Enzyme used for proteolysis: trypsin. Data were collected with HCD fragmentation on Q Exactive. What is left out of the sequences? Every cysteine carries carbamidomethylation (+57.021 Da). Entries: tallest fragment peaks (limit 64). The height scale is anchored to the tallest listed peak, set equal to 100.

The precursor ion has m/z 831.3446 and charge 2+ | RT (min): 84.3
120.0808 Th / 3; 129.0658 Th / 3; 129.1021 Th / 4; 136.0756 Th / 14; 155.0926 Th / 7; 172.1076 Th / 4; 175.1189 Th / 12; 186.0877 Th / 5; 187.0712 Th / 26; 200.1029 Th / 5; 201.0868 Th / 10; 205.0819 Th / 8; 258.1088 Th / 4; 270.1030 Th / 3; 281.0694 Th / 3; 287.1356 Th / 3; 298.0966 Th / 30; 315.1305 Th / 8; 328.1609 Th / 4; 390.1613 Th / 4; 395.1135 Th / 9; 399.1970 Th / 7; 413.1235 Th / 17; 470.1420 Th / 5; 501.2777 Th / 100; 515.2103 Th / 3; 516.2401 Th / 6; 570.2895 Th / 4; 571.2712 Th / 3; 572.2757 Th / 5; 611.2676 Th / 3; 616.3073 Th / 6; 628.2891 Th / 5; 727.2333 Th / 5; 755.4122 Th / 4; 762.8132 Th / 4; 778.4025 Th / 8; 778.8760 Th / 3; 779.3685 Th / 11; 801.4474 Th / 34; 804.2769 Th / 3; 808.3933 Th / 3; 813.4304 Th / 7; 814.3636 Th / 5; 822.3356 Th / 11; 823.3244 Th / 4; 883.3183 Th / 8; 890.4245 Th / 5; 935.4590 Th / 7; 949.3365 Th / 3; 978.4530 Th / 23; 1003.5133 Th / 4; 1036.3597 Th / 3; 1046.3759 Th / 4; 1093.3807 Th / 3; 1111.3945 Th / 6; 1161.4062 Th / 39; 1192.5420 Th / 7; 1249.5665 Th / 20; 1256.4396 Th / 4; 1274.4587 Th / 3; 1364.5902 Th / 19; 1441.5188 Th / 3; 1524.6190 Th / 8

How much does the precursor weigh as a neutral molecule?
Neutral mass: 1660.675 Da; formula: (m/z − 1.00728) × 2.

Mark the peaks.
175.1189 [y1]; 501.2777 [y5]; 616.3073 [y6]; 779.3685 [y7]; 935.4590 [y9]; 1192.5420 [y11]; 1249.5665 [y12]; 1364.5902 [y13]; 1524.6190 [y14]; 762.8132 [y14^2+]; 298.0966 [b2]; 413.1235 [b3]; 470.1420 [b4]; 727.2333 [b6]; 883.3183 [b8]; 1046.3759 [b9]; 1161.4062 [b10]; 395.1135 [b3-H2O]; 270.1030 [a2]; 822.3356 [precursor-H2O^2+]; 136.0756 [immonium Y]

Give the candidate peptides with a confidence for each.
  HCDGPCGVYDPASAR, probability 99%

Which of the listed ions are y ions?
y1, y5, y6, y7, y9, y11, y12, y13 and y14.

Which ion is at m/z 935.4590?
m/z 935.4590 is labelled y9, which refers to the last 9 residues (GVYDPASAR), charge 1+.

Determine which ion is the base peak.
The peak at m/z 501.2777 is assigned to y5, which represents the last 5 residues (PASAR), charge 1+.

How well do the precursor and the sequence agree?
Taking 831.3434 as the calculated m/z, the error equals +1.5 ppm.